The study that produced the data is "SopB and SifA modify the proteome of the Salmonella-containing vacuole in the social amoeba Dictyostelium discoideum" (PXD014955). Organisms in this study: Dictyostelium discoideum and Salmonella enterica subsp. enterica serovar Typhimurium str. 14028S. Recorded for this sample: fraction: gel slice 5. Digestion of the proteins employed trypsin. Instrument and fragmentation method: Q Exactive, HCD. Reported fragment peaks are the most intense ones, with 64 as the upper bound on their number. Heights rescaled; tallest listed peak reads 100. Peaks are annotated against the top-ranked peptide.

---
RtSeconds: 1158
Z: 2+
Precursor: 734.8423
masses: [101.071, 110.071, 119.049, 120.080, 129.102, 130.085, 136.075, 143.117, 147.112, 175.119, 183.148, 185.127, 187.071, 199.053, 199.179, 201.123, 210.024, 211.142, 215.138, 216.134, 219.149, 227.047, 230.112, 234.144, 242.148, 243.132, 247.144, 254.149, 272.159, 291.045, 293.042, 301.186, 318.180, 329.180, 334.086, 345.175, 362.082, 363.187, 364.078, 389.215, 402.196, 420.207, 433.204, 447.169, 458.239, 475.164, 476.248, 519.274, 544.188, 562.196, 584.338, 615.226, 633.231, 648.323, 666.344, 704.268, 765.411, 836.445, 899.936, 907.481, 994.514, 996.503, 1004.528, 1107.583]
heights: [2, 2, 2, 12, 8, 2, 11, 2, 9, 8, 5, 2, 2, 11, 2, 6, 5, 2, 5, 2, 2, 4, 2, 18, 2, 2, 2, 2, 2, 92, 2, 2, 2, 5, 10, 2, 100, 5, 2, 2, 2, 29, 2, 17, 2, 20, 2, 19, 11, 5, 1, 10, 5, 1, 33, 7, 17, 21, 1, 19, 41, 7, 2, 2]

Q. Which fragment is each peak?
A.
- immonium F, 120.08
- y1-H2O, 129.10
- y1-NH3, 130.09
- y1, 147.11
- internal-AL, 185.13
- internal-GE, 187.07
- internal-LS, 201.12
- y2-H2O, 216.13
- internal-VF-CO, 219.15
- b2-CH4SO, 227.05
- internal-SAA, 230.11
- y2, 234.14
- internal-AAV, 242.15
- internal-VF, 247.14
- internal-ALS-H2O, 254.15
- internal-ALS, 272.16
- b2, 291.05
- internal-AVF, 318.18
- internal-SAAV, 329.18
- a3, 334.09
- y3-H2O, 345.18
- b3, 362.08
- y3, 363.19
- internal-AAVF, 389.22
- y4-H2O, 402.20
- y4, 420.21
- internal-FVGE, 433.20
- a4, 447.17
- b4, 475.16
- y5, 519.27
- b5-H2O, 544.19
- b5, 562.20
- b6-H2O, 615.23
- b6, 633.23
- y6, 666.34
- b7, 704.27
- y7, 765.41
- y8, 836.45
- y9, 907.48
- y10, 994.51

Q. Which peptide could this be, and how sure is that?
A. C(pyrocam)M(ox)ALSAAVFVGESK (0.90)

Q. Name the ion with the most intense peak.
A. m/z 362.082 is assigned as b3, that is, the first 3 residues (CMA), charge 1+.

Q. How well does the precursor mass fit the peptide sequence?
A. The deviation from the calculated m/z of 734.8442 is -2.5 ppm.

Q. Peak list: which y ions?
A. y1, y2, y3, y4, y5, y6, y7, y8, y9 and y10.